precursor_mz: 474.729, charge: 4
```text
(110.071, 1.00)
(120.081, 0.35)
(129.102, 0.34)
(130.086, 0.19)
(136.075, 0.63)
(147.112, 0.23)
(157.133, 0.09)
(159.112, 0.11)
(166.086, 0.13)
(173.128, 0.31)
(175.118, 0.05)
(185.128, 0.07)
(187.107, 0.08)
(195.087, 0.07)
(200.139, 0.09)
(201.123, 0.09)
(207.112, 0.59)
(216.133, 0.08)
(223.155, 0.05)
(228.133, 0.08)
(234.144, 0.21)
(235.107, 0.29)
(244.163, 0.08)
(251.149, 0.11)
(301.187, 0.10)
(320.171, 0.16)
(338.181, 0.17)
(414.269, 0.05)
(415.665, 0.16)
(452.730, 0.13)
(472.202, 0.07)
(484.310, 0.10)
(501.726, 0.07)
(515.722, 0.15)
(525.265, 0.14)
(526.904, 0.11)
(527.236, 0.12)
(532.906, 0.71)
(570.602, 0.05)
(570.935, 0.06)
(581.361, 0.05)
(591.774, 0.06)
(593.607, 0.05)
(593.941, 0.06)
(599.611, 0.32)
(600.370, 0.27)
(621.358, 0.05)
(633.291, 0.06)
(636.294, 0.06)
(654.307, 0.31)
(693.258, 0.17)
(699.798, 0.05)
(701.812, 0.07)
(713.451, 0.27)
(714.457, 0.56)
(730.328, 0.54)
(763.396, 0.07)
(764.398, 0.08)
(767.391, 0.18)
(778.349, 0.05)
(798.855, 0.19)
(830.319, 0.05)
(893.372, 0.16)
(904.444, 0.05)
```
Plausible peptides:
- VSLHGGYYDHIEGSFSK (99%)
Matched intensity: 62%
Bond coverage: 12 of 16
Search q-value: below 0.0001
Residues whose order the peaks leave open: G6-Y7, Y8-D9, G13-F15
Fragment matches:
  110.07 imm H
  120.08 imm F
  129.10 y1-H2O
  130.09 y1-NH3
  136.08 imm Y
  147.11 y1
  159.11 a2
  173.13 SL-CO internal
  187.11 b2
  195.09 HG internal
  201.12 SL internal
  216.13 y2-H2O
  223.16 LH-CO internal
  234.14 y2
  251.15 LH internal
  320.17 SLH-H2O internal
  338.18 SLH internal
  452.73 y8²⁺
  501.73 y9-NH3²⁺
  525.27 y5
  532.91 y14³⁺
  570.60 y15³⁺
  570.94 y15³⁺ 13C
  591.77 y10²⁺
  599.61 y16³⁺
  636.29 y6-H2O
  654.31 y6
  701.81 y12²⁺
  730.33 y13²⁺
  767.39 y7
  798.86 y14²⁺
  904.44 y8
Probable co-eluting peptide: AYISVLGPK/2 at m/z 474.28, with b2 235.11, y2 244.16, y3 301.19, y4 414.27, y6 600.37, y7 713.45

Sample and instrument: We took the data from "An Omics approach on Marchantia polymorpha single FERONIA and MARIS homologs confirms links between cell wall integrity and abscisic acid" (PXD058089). Sample from Marchantia polymorpha. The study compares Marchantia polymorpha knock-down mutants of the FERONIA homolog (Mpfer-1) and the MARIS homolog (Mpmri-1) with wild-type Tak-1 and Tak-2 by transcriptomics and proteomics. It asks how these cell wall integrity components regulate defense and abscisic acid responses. Sample details: run type: fraction series; material: thallus with rhizoids; pooled conditions: Tak-1, Tak-2, Mpfer-1, Mpmri-1; extract: strong cation exchange fractionation; fraction: SCX fraction 8. Protease: trypsin. Instrument used: Q Exactive Plus. Fragmentation used: HCD.